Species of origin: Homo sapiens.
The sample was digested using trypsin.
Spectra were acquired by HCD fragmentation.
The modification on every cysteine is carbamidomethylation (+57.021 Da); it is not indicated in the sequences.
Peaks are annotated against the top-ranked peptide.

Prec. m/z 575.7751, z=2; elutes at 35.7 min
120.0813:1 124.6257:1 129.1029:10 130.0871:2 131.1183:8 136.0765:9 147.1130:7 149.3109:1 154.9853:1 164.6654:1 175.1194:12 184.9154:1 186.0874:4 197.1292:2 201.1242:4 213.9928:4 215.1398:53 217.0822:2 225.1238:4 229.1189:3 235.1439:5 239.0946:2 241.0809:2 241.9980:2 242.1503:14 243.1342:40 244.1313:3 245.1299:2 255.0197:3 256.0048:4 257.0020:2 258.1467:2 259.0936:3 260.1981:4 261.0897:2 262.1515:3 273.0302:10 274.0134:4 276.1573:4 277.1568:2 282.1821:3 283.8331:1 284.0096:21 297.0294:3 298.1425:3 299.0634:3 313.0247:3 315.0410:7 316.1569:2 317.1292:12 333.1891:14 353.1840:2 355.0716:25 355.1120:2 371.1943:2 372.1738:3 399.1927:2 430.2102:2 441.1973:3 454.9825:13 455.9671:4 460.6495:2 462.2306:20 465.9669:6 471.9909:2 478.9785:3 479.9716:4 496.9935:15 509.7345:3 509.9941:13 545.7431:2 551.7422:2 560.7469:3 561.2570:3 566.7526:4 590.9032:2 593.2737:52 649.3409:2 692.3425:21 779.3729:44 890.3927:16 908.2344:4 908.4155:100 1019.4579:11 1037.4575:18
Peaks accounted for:
175.1194 y1
262.1515 y2
333.1891 y3
462.2306 y4
593.2737 y5
692.3425 y6
779.3729 y7
908.4155 y8
1037.4575 y9
243.1342 b2
372.1738 b3
225.1238 b2-H2O
441.1973 b4-H2O
215.1398 a2
217.0822 ES internal
241.0809 Q[Deamidated]E-H2O internal
259.0936 Q[Deamidated]E internal
261.0897 ME internal
Leading candidate: LQ[Deamidated]ESVMEASR - very high, 99%
Mods: deamidation on Q2; Calculated mass: 1149.5336 Da; Cleavages seen: 9 of 9; From protein: Double-strand-break repair protein rad21 homolog (RAD21, O60216)